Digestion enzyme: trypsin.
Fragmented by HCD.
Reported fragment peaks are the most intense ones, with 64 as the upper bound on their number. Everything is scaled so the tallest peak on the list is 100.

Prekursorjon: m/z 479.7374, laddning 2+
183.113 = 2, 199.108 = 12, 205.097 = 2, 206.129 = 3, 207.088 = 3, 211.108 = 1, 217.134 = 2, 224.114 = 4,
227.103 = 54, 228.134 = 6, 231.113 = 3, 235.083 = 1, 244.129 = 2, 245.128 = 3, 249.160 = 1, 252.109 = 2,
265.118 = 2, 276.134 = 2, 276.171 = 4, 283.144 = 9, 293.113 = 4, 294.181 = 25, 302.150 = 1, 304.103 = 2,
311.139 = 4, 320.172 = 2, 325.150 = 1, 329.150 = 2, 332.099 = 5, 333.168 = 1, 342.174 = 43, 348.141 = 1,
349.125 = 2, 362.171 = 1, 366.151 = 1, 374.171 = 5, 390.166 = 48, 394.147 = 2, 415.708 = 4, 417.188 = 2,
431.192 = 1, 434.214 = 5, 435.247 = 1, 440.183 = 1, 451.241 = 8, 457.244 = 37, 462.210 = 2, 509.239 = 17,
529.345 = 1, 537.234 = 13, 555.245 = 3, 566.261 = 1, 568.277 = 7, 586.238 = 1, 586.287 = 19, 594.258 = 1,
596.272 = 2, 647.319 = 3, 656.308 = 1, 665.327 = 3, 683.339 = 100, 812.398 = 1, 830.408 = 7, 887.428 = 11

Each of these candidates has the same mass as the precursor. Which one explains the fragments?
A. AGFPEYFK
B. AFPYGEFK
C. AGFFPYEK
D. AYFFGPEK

A

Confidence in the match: 0.99
Labelled peaks: int(PE-CO) (199.11); int(GF) (205.10); int(FP-CO) (217.13); int(PE) (227.10); int(FP) (245.13); int(EY-CO) (265.12); b3 (276.13); y2-H2O (276.17); int(YF-CO) (283.14); int(EY) (293.11); y2 (294.18); int(GFP) (302.15); int(YF) (311.14); y5-H2O++ (333.17); y5++ (342.17); int(FPE) (374.17); int(PEY) (390.17); y6++ (415.71); int(GFPE) (431.19); int(EYF) (440.18); y3 (457.24); int(FPEY) (537.23); y4-H2O (568.28); y4 (586.29); y5-H2O (665.33); y5 (683.34); y6-H2O (812.40); y6 (830.41); y7 (887.43)